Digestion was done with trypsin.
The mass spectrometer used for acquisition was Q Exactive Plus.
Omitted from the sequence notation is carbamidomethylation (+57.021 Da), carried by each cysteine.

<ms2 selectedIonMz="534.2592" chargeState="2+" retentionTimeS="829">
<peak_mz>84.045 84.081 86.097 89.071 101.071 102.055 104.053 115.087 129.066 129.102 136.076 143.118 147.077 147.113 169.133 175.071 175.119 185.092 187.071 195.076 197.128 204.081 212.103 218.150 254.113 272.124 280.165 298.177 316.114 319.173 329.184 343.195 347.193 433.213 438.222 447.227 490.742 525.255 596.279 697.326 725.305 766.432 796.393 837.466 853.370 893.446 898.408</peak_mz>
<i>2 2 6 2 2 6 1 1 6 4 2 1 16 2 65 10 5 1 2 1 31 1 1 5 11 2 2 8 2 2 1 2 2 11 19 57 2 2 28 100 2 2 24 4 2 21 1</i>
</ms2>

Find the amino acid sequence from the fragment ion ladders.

The precursor at m/z 534.2592 with charge 2+ has a neutral mass of 1066.504 Da.

Beginning at water plus a proton (19.018), read the y ions from the C-terminus:
y1 175.119: +156.101 = R
y3 319.173: +144.054 = a gap that fits G + S (order open)
y4 433.213: +114.040 = N
y5 596.279: +163.066 = Y
y6 697.326: +101.047 = T
y7 796.393: +99.067 = V
y8 893.446: +97.053 = P
Between the last y ion and the whole peptide (MH+): 174.07 = perhaps S + S

b series (read from the N-terminus; start 1.007, a proton):
b2 175.071: +174.064 = perhaps S + S
b3 272.124: +97.053 = P

Result: [174.064 Da]PVTYN[144.054 Da]R, incomplete where a mass is shown.

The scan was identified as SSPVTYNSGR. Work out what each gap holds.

The gap of 174.064 is SS, calculated 174.064.
The gap of 144.054 is SG, calculated 144.053.
The whole peptide comes to 1066.504 Da, against 1066.504 measured.

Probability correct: 0.99
Fragment assignments: y1 at 175.12, y3 at 319.17, y4 at 433.21, y5 at 596.28, y6 at 697.33, y7 at 796.39, y8 at 893.45, y8²⁺ at 447.23, y9²⁺ at 490.74, b2 at 175.07, b3 at 272.12, y8-H2O²⁺ at 438.22, b3-H2O at 254.11, a2 at 147.08, prec-H2O²⁺ at 525.26, internal PV-CO at 169.13, internal SP at 185.09, internal PV at 197.13, internal PVT-H2O at 280.17, internal PVT at 298.18, immonium Y at 136.08